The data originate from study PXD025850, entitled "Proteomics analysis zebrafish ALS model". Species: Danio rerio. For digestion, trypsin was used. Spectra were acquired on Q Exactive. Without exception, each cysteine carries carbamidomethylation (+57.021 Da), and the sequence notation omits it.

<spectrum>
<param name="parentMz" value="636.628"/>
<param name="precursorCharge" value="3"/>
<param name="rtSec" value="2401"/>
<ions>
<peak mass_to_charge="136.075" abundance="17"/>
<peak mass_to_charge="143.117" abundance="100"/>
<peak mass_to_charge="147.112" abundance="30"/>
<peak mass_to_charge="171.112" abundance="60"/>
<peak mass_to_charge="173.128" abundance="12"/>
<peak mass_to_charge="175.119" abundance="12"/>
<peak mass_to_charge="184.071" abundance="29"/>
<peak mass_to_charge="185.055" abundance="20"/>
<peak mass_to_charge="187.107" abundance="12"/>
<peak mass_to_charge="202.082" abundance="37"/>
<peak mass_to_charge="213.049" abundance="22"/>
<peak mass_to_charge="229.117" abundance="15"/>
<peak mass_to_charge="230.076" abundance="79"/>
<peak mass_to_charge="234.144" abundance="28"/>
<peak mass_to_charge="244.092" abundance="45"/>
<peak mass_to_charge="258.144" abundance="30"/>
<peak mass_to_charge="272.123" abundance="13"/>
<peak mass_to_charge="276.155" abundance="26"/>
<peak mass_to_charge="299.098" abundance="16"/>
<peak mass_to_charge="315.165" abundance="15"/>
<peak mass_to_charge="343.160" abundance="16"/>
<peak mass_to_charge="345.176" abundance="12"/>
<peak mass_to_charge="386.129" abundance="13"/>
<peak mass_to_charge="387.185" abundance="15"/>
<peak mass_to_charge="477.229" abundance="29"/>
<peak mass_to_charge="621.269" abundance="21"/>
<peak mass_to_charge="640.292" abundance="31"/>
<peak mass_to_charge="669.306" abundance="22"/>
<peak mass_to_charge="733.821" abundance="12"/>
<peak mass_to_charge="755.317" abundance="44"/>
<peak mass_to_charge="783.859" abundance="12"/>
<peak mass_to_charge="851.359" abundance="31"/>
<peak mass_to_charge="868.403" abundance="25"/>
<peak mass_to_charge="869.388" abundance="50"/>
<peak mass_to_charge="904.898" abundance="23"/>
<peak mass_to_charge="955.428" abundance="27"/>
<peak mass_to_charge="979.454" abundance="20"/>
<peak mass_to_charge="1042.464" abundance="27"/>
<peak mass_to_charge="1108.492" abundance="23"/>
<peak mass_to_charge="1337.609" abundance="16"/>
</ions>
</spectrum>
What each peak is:
147.112: y(1) +K
276.155: y(2) +E
621.269: y(5) +SEE
851.359: y(7) +TE
979.454: y(8) +K
1108.492: y(9) +E
1337.609: y(11) +TQ
669.306: y(11)²⁺
733.821: y(12)²⁺ +E
869.388: y(15)²⁺ +GDV
904.898: y(16)²⁺ +A
171.112: b(2) +VA
343.160: b(4) +GD
258.144: y(2)-H2O
387.185: y(3)-H2O
143.117: a(2)
315.165: a(4)
229.117: VE internal
244.092: AGD internal
272.123: GDV internal
Candidate: VAGDVETQEKTESEEEK (0.99)
Chemical formula: C77H126N20O36
Monoisotopic mass: 1906.8644 Da
Bond coverage: 11 of 16
Protein: Enolase-phosphatase E1 (si:ch211-137a8.4, X1WH50)
Location: 348-364